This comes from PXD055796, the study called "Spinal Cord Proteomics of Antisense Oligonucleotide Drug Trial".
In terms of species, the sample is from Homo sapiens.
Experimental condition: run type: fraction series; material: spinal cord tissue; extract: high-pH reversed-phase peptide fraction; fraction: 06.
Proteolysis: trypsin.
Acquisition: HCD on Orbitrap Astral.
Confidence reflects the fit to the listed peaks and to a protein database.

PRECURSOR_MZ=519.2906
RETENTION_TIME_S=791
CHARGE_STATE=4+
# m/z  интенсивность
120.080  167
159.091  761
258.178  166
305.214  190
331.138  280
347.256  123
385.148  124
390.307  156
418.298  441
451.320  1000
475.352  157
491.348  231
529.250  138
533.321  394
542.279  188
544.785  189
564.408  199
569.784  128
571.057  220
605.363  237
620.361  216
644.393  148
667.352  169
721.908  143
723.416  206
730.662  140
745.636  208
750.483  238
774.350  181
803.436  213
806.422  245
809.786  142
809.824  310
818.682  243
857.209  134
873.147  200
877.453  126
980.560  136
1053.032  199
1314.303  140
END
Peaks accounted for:
120.080 → immonium F
159.091 → immonium W
305.214 → whole tag
390.307 → a1+
418.298 → b1+
451.320 → y1+
533.321 → b2+
564.408 → y2+
620.361 → b3+
750.483 → y3+
806.422 → b5+
877.453 → b6+
Sequence: [+304.2071]-LDSADANFSVWIK[+304.2071]
Probability correct: 0.99
PTMs: a TMTpro tag on the N-terminus and a TMTpro tag on K13
Monoisotopic mass: 2073.1392 Da
Error: -2.8 ppm
Bonds covered: 8 of 12
From protein: Isoform 2 of Protein SGT1 homolog (SUGT1, Q9Y2Z0-2)
Observed mass: 2073.133 Da